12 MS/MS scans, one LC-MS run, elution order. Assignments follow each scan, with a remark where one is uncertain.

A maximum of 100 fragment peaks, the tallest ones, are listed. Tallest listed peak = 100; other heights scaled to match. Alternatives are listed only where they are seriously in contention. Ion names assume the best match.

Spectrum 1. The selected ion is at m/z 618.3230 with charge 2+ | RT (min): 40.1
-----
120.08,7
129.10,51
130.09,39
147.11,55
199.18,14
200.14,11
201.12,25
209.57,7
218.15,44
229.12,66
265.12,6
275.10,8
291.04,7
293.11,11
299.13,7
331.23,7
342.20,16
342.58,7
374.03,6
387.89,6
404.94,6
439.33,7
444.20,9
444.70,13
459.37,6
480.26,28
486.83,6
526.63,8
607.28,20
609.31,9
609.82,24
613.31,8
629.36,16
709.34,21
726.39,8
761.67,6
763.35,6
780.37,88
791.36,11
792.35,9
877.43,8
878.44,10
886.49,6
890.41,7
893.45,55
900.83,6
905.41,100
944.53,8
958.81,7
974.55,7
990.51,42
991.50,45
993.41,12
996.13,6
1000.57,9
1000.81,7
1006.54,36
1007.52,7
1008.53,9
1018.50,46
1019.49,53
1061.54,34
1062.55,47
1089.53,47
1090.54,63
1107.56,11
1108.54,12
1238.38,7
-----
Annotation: 129.10 is y1-H2O+ | 130.09 is y1-NH3+ | 147.11 is y1+ | 200.14 is y2-H2O+ | 201.12 is y2-NH3+ | 218.15 is y2+ | 265.12 is a2+ | 275.10 is b2-H2O+ | 293.11 is b2+ | 299.13 is int(PSN) | 331.23 is y3+ | 444.20 is b8-H2O++ | 607.28 is b5+ | 609.31 is prec-H2O++ | 609.82 is prec-NH3++ | 629.36 is y6+ | 791.36 is b7+ | 905.41 is b8+ | 990.51 is a9+ | 1018.50 is b9+ | 1061.54 is a10+ | 1089.53 is b10+ | 1090.54 is b10+ isotope
Likeliest peptide: [+27.9949]-YTGTRPSNLAK
Probability: 0.85
Bond coverage: 6 of 10; Residues the ladder does not order: Y1-T2, G3-R5, P6-S7

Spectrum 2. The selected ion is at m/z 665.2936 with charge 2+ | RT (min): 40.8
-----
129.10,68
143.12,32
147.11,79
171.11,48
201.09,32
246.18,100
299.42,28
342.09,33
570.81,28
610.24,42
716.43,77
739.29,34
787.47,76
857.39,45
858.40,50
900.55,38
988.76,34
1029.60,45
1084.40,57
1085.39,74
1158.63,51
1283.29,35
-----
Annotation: 129.10 is y1-H2O+ | 147.11 is y1+ | 246.18 is y2+ | 342.09 is b3-H2O+ | 610.24 is b5+ | 739.29 is b6+ | 857.39 is y7+ | 858.40 is y7+ isotope | 1084.40 is b9+ | 1085.39 is b9+ isotope
Likeliest peptide: [+27.9949]-DDTLHETEDVK
Probability: 0.55
Close rivals: DDT[+27.9949]LHETEDVK 0.25
The doubt is over which residue is modified.

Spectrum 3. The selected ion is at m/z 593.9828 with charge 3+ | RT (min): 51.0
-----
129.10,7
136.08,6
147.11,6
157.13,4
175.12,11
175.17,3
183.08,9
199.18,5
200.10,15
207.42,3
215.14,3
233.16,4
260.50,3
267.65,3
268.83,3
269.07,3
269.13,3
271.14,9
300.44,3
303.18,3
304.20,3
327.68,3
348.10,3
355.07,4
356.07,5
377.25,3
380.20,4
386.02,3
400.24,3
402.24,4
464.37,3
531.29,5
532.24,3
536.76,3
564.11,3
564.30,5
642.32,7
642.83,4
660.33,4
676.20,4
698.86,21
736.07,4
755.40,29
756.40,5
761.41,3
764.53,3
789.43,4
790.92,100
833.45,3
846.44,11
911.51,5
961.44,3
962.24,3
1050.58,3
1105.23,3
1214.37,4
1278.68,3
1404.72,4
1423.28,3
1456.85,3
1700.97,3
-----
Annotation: 175.12 is y1+ | 183.08 is b2-NH3+ | 200.10 is b2+ | 271.14 is b3+ | 303.18 is y2+ | 402.24 is y3+ | 531.29 is y4+ | 642.32 is y11++ | 660.33 is y5+ | 698.86 is y12++ | 755.40 is y13++ | 790.92 is y14++ | 846.44 is y15-NH3++
Likeliest peptide: AQALLERD[-18.0106]GLAEEVQR
Probability: 0.75
Close rivals: AQALLE[-18.0106]RDGLAEEVQR 0.10
The doubt is over which residue is modified.

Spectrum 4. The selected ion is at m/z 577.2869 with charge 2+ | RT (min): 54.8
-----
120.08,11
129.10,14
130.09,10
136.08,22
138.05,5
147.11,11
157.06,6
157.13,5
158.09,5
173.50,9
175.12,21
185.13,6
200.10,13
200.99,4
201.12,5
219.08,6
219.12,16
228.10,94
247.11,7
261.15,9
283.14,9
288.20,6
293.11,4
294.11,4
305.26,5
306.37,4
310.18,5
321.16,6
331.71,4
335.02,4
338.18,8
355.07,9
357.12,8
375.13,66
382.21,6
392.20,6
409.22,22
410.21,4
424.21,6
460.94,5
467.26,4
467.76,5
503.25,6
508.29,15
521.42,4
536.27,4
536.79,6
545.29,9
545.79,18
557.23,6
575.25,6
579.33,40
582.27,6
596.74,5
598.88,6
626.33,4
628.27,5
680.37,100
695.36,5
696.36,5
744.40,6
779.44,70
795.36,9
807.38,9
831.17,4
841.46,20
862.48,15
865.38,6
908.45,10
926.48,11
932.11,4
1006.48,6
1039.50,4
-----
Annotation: 136.08 is immonium Y | 157.06 is b2+ | 158.09 is y1-NH3+ | 175.12 is y1+ | 200.10 is a3+ | 201.12 is int(VT) | 219.08 is int(AM[+15.9949]) | 219.12 is int(M[+15.9949]V-CO) | 228.10 is b3+ | 247.11 is int(M[+15.9949]V) | 321.16 is y2-NH3+ | 338.18 is y2+ | 357.12 is b4-H2O+ | 375.13 is b4+ | 392.20 is y3-NH3+ | 409.22 is y3+ | 508.29 is y4+ | 545.29 is prec-CH4SO++ | 575.25 is b6+ | 579.33 is y5+ | 628.27 is b7-H2O+ | 680.37 is y6+ | 779.44 is y7+ | 862.48 is y8-CH4SO+ | 926.48 is y8+
Likeliest peptide: [+27.9949]-GAAM[+15.9949]VTAVAYR
Probability: 0.90
Bond coverage: 9 of 10; Residues the ladder does not order: G1-A2

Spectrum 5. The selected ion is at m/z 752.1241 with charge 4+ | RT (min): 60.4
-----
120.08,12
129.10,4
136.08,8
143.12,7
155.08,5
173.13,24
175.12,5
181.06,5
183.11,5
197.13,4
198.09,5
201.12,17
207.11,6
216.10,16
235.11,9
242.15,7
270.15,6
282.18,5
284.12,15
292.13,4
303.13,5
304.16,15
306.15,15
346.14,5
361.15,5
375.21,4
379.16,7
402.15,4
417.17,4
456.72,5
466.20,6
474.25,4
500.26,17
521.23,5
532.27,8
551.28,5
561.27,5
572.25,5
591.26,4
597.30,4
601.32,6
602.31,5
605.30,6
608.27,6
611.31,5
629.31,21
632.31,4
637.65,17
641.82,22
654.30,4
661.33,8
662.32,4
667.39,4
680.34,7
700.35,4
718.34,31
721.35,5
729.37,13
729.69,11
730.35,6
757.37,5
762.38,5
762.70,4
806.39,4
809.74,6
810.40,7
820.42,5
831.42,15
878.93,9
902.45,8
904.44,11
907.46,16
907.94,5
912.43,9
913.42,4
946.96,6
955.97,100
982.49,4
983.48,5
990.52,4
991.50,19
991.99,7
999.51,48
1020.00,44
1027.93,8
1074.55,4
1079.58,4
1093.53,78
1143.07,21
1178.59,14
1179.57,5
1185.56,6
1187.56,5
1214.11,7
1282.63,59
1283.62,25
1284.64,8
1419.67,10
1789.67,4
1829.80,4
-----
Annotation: 120.08 is immonium F | 136.08 is immonium Y | 155.08 is int(PG) | 173.13 is a2+ | 175.12 is y1+ | 183.11 is b2-H2O+ | 198.09 is int(SQ-H2O) | 201.12 is b2+ | 207.11 is int(YA-CO) | 216.10 is int(SQ) | 235.11 is int(YA) | 242.15 is int(AAV) | 270.15 is b3-H2O+ | 282.18 is int(PAL) | 284.12 is int(PGE) | 292.13 is int(QY) | 303.13 is int(SSQ) | 304.16 is y2+ | 306.15 is int(YAA) | 500.26 is y9++ | 532.27 is y4+ | 561.27 is b5-H2O+ | 605.30 is y17+++ | 629.31 is int(PGHALH[+15.9949]) | 632.31 is b6-H2O+ | 637.65 is y18+++ | 641.82 is y12++ | 680.34 is y20+++ | 718.34 is y6+ | 721.35 is b7+ | 729.37 is b15++ | 762.38 is y22+++ | 809.74 is y24+++ | 810.40 is y15++ | 820.42 is b8+ | 831.42 is y7+ | 878.93 is y16++ | 902.45 is y8+ | 946.96 is y18-H2O++ | 955.97 is y18++ | 982.49 is y9-NH3+ | 991.50 is y19++ | 999.51 is y9+ | 1020.00 is y20++ | 1093.53 is y21++ | 1143.07 is y22++ | 1178.59 is y23++ | 1214.11 is y24++ | 1282.63 is y12+
Likeliest peptide: LSSQYAAVFGAPGHALH[+15.9949]PGEPALGEVEER
Probability: 0.55
Close rivals: LSSQYAAVFGAPGH[+15.9949]ALHPGEPALGEVEER 0.10
The doubt is over which residue is modified.

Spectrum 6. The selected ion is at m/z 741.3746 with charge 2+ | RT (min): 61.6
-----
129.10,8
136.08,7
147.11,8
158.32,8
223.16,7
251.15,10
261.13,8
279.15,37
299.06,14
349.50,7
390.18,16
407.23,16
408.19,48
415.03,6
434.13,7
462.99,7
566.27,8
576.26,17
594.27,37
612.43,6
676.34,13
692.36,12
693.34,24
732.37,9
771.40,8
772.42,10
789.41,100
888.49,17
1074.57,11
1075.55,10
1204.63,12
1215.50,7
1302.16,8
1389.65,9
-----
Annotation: 129.10 is y1-H2O+ | 136.08 is immonium Y | 147.11 is y1+ | 251.15 is a2+ | 261.13 is b2-H2O+ | 279.15 is b2+ | 390.18 is b3-H2O+ | 407.23 is y3+ | 408.19 is b3+ | 566.27 is a4+ | 576.26 is b4-H2O+ | 594.27 is b4+ | 692.36 is y6+ | 693.34 is b5+ | 732.37 is prec-H2O++ | 771.40 is y7-H2O+ | 789.41 is y7+ | 888.49 is y8+ | 1074.57 is y9+
Likeliest peptide: [+27.9949]-IHEWVPPSTPYK
Probability: 0.90
Bond coverage: 7 of 11; Residues the ladder does not order: I1-H2, P7-T9, P10-Y11

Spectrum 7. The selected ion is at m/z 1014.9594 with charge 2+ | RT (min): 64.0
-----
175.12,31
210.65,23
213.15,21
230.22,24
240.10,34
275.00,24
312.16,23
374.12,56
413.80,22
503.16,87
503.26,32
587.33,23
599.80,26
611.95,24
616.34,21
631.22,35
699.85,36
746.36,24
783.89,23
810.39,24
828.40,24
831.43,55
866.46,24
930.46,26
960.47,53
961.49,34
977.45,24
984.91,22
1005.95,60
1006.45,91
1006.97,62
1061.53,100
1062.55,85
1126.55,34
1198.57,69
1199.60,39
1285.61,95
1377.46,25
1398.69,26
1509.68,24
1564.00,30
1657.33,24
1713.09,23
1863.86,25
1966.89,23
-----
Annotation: 175.12 is y1+ | 374.12 is b3+ | 503.16 is b4+ | 503.26 is y4+ | 599.80 is y10++ | 616.34 is y5+ | 631.22 is b5+ | 699.85 is y12++ | 828.40 is y14++ | 831.43 is y7+ | 960.47 is y8+ | 1005.95 is prec-H2O++ | 1006.45 is prec-NH3++ | 1061.53 is y9+ | 1198.57 is y10+ | 1285.61 is y11+ | 1398.69 is y12+
Likeliest peptide: C[+39.9949]MVEQLSHTENTLQAER
Probability: 0.70

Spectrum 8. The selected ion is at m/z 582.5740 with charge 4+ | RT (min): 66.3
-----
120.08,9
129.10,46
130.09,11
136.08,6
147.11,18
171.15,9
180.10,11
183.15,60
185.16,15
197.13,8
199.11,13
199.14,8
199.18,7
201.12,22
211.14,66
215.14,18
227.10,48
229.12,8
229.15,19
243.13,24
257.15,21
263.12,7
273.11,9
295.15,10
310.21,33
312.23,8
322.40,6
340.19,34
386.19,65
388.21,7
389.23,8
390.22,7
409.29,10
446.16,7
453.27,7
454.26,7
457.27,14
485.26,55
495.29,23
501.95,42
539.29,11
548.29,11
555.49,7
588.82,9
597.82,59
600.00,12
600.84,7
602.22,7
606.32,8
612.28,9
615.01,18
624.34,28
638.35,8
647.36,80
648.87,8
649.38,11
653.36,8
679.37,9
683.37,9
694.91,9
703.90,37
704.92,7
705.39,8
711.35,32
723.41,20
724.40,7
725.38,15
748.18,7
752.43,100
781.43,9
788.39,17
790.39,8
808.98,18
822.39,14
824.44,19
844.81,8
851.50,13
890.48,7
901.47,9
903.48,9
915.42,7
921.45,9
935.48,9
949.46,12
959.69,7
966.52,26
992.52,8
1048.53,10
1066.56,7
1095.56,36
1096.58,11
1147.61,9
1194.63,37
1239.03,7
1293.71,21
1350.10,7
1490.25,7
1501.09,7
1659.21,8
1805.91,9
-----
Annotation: 129.10 is y1-H2O+ | 130.09 is y1-NH3+ | 136.08 is immonium Y | 147.11 is y1+ | 171.15 is int(VV-CO) | 183.15 is int(LP-CO) | 197.13 is int(VP) | 199.11 is int(PE-CO) | 199.14 is int(VV) | 201.12 is int(EV-CO) | 211.14 is int(LP) | 215.14 is int(EL-CO) | 227.10 is int(PE) | 229.12 is int(EV) | 229.15 is a2+ | 243.13 is int(EL) | 257.15 is b2+ | 273.11 is int(E[+14.0157]E) | 310.21 is int(PLV) | 312.23 is int(LVV) | 340.19 is int(PEL) | 386.19 is b3+ | 453.27 is int(ELPL) | 457.27 is a4+ | 485.26 is b4+ | 495.29 is y4+ | 501.95 is y13+++ | 539.29 is y9-H2O++ | 548.29 is y9++ | 588.82 is y10-H2O++ | 597.82 is y10++ | 606.32 is y5-H2O+ | 615.01 is y16+++ | 624.34 is y5+ | 638.35 is y11-H2O++ | 647.36 is y11++ | 703.90 is y12++ | 705.39 is y6-H2O+ | 711.35 is b6+ | 723.41 is y6+ | 752.43 is y13++ | 808.98 is y14++ | 824.44 is b7+ | 851.50 is y7+ | 903.48 is b8-H2O+ | 966.52 is y8+ | 1095.56 is y9+ | 1194.63 is y10+ | 1293.71 is y11+
Likeliest peptide: IE[+14.0157]EVPELPLVVEDKVEGYKK
Probability: 0.60
Close rivals: IEE[+14.0157]VPELPLVVEDKVEGYKK 0.25
The doubt is over which residue is modified.

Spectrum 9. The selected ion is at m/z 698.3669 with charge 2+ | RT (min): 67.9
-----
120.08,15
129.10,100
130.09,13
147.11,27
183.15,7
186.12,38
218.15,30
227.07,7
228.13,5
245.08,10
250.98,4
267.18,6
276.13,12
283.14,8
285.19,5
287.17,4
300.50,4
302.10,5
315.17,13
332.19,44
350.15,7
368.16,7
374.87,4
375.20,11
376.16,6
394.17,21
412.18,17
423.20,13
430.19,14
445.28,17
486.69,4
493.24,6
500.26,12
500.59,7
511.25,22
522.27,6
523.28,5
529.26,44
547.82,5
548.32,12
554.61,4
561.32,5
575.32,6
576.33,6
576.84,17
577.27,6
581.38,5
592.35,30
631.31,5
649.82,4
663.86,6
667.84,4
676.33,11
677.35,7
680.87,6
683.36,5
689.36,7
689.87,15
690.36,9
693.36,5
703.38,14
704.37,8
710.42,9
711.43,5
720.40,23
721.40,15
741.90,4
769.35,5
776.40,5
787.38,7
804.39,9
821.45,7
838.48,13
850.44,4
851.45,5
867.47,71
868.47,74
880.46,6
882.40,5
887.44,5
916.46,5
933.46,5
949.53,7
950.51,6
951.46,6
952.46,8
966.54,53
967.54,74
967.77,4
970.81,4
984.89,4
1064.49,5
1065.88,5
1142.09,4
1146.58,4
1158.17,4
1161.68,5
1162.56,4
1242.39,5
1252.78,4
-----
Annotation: 120.08 is immonium F | 129.10 is y1-H2O+ | 130.09 is y1-NH3+ | 147.11 is y1+ | 186.12 is int(GK) | 218.15 is y2+ | 227.07 is b2-H2O+ | 228.13 is int(LN) | 245.08 is b2+ | 276.13 is int(FQ) | 285.19 is int(GKV) | 302.10 is b3+ | 315.17 is y3-NH3+ | 332.19 is y3+ | 375.20 is int(VFQ) | 412.18 is b4-H2O+ | 423.20 is int(FQF) | 430.19 is b4+ | 445.28 is y4+ | 511.25 is b5-H2O+ | 529.26 is b5+ | 547.82 is y9++ | 575.32 is y5-NH3+ | 576.33 is y10++ | 592.35 is y5+ | 676.33 is b6+ | 689.36 is prec-H2O++ | 703.38 is y6-NH3+ | 720.40 is y6+ | 776.40 is a7+ | 804.39 is b7+ | 850.44 is y7-NH3+ | 867.47 is y7+ | 868.47 is y7+ isotope | 933.46 is b8-H2O+ | 949.53 is y8-NH3+ | 951.46 is b8+ | 966.54 is y8+
Likeliest peptide: [+27.9949]-TDGKVFQFLNAK
Probability: 0.90
Bond coverage: 10 of 11; Residues the ladder does not order: T1-D2

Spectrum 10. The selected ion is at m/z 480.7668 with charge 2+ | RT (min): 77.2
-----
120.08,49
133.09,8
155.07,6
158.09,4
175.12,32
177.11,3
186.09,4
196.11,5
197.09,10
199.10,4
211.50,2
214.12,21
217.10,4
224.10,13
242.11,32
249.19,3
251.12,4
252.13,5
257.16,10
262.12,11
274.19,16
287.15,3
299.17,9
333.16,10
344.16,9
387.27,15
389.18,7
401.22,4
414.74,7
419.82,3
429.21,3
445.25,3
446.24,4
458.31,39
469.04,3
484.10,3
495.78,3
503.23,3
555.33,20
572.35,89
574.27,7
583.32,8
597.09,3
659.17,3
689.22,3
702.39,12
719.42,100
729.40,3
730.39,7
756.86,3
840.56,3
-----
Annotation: 120.08 is immonium F | 158.09 is y1-NH3+ | 175.12 is y1+ | 186.09 is int(NA) | 214.12 is a2+ | 224.10 is b2-H2O+ | 242.11 is b2+ | 257.16 is y2-NH3+ | 262.12 is int(FN) | 274.19 is y2+ | 299.17 is int(NAL) | 333.16 is int(FNA) | 387.27 is y3+ | 389.18 is b3+ | 446.24 is int(FNAL) | 458.31 is y4+ | 503.23 is b4+ | 555.33 is y5-NH3+ | 572.35 is y5+ | 574.27 is b5+ | 702.39 is y6-NH3+ | 719.42 is y6+
Likeliest peptide: [+27.9949]-NVFNALVR
Probability: 0.90
Bond coverage: 6 of 7; Residues the ladder does not order: N1-V2

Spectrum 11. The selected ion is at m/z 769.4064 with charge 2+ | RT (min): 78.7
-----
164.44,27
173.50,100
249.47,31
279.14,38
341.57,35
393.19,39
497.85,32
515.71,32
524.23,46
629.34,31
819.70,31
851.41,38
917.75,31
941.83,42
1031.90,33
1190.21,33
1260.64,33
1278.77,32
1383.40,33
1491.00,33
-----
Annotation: 279.14 is b2+ | 393.19 is b3+ | 524.23 is b4+ | 851.41 is b7+
Likeliest peptide: [+27.9949]-LHNMIVDLDNVVK
Probability: 0.40

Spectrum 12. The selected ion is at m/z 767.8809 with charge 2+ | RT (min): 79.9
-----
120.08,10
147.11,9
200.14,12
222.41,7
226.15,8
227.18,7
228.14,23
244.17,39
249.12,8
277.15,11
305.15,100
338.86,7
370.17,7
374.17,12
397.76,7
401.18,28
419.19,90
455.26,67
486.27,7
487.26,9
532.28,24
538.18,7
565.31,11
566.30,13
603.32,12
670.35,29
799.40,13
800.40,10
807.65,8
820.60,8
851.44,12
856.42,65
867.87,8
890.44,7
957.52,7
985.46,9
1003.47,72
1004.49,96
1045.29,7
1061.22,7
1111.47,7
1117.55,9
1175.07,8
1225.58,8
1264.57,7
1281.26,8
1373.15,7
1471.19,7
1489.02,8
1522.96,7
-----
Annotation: 120.08 is immonium F | 147.11 is y1+ | 200.14 is int(LN-CO) | 228.14 is int(LN) | 244.17 is y2+ | 277.15 is a2+ | 305.15 is b2+ | 401.18 is b3-H2O+ | 419.19 is b3+ | 455.26 is y4+ | 532.28 is b4+ | 670.35 is y6+ | 856.42 is y8+
Likeliest peptide: [+27.9949]-YLNIFGESQPNPK
Probability: 0.90
Bond coverage: 8 of 12; Residues the ladder does not order: Y1-L2, G6-E7, S8-Q9, P10-N11

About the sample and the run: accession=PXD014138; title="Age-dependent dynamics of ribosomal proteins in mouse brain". The sample analysed here came from Mus musculus. Ribosome-enriched fractions briefly run into 1D SDS gel, reduced (DTT), alkylated (iodoacetamide), in-gel trypsin digested; nano-LC on 500 mm x 75 µm C18 column (Ultimate 3000) with Orbitrap Fusion, DDA and DIA acquisition. Proteolysis: trypsin. Instrument: Orbitrap Fusion.